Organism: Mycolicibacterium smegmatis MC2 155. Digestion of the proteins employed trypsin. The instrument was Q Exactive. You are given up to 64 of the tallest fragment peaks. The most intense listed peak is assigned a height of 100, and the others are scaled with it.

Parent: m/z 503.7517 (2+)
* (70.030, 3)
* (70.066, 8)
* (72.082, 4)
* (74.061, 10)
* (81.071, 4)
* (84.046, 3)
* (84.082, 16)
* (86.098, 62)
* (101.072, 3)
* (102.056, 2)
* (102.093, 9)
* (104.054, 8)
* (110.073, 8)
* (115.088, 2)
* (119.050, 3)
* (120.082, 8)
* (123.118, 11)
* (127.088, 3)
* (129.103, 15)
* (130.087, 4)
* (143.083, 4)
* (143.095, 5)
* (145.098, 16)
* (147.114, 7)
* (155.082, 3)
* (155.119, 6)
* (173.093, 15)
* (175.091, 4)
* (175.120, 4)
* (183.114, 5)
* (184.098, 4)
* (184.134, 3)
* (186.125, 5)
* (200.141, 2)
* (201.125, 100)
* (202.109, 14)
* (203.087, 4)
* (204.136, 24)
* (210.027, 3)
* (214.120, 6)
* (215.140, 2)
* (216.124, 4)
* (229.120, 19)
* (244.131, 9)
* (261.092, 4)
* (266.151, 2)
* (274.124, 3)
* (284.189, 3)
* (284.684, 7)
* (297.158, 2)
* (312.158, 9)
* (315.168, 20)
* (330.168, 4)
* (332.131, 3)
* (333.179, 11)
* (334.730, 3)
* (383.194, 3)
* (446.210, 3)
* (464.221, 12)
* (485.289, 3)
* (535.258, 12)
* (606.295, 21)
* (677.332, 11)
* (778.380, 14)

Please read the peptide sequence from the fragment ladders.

For the precursor at m/z 503.7517 in charge state 2+, the neutral mass is 1005.489 Da.

y ladder (C-terminus first), start = water + proton (19.018):
y1 147.114: +128.096 = K
y2 204.136: +57.022 = G
y3 333.179: +129.043 = E
y4 464.221: +131.042 = M
y5 535.258: +71.037 = A
y6 606.295: +71.037 = A
y7 677.332: +71.037 = A
y8 778.380: +101.048 = T
Interval from the last y ion to the full peptide (MH+): 228.12 = a gap consistent with D + L/I, or E + V

b ladder, read from the N-terminal end, beginning with a proton (1.007):
b2 229.120: +228.113 = a gap consistent with D + L/I, or E + V, or M + P
b3 330.168: +101.048 = T

Sequence with mass gaps: {228.113}TAAAMEGK.

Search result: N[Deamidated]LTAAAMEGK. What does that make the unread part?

N[Deamidated]L weighs 228.111, for the gap of 228.113.
Its calculated mass is 1005.480 Da, and the precursor gives 1005.489.

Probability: 98%
Explained peaks:
immonium T 74.06
immonium E-H2O 84.05
immonium K-NH3 84.08
immonium L/I 86.10
immonium E 102.06
immonium M 104.05
int AA-CO 115.09
y1-H2O+ 129.10
y1-NH3+ 130.09
int AA 143.08
int TA-CO 145.10
y1+ 147.11
int TA-H2O 155.08
int TA 173.09
int AM-CO 175.09
y2-H2O+ 186.13
a2+ 201.13
int AM 203.09
y2+ 204.14
int AAA 214.12
int LT 215.14
b2+ 229.12
int TAA 244.13
int ME 261.09
int AAM 274.12
b3-H2O+ 312.16
y3-H2O+ 315.17
b3+ 330.17
int AME 332.13
y3+ 333.18
b4-H2O+ 383.19
y4-H2O+ 446.21
y4+ 464.22
y5+ 535.26
y6+ 606.30
y7+ 677.33
y8+ 778.38